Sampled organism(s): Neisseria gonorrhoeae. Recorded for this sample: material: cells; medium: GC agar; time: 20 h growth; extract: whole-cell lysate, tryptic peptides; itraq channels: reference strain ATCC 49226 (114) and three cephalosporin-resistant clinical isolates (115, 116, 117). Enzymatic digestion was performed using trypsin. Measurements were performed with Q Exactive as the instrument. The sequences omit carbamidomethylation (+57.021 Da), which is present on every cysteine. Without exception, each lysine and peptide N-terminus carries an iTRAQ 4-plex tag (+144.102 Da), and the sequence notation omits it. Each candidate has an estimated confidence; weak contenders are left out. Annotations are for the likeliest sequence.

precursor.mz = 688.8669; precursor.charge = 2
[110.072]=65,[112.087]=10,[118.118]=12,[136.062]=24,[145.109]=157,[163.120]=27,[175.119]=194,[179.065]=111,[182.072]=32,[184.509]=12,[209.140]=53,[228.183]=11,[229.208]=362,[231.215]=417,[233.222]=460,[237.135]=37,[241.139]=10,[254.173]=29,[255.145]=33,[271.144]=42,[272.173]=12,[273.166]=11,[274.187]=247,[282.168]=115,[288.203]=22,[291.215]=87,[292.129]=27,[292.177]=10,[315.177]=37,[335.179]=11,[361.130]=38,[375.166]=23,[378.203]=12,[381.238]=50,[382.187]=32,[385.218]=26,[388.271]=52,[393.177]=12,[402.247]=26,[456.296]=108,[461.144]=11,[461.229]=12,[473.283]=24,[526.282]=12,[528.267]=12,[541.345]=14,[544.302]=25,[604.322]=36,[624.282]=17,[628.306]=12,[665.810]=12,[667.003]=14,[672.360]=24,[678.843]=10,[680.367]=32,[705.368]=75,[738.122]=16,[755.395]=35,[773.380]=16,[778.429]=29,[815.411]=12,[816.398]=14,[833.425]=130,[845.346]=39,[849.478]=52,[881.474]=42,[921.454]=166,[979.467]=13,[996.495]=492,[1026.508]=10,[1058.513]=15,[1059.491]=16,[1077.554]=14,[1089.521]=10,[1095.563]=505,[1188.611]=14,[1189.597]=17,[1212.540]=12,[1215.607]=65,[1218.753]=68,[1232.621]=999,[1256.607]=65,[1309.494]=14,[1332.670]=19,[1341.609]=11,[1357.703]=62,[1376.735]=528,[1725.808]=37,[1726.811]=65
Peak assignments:
y1: 175.12
y2: 288.20
y3: 402.25
y4: 473.28
y5: 604.32
y6: 705.37
y7: 833.43
y8: 996.50
y9: 1095.56
b1: 282.17
b2: 381.24
b3: 544.30
b4: 672.36
b8: 1089.52
y3-NH3: 385.22
y7-NH3: 816.40
y8-NH3: 979.47
y9-H2O: 1077.55
b5-H2O: 755.40
b5-H2O 2+: 378.20
a1: 254.17
internal-YQT-H2O: 375.17
internal-YQT: 393.18
imm H: 110.07
imm R-NH3: 112.09
cleaved tag: 145.11
Sequence: HVYQTMANIR
Assignment confidence: very high, 99%
Elemental formula: C57[13C]3H97N18[15N]O16S; Calculated monoisotopic mass: 1375.7152 Da; Precursor error: +2.9 ppm; Matched intensity: 31%; Backbone bonds with an ion: 9 of 9; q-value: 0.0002; Measured neutral mass: 1375.719 Da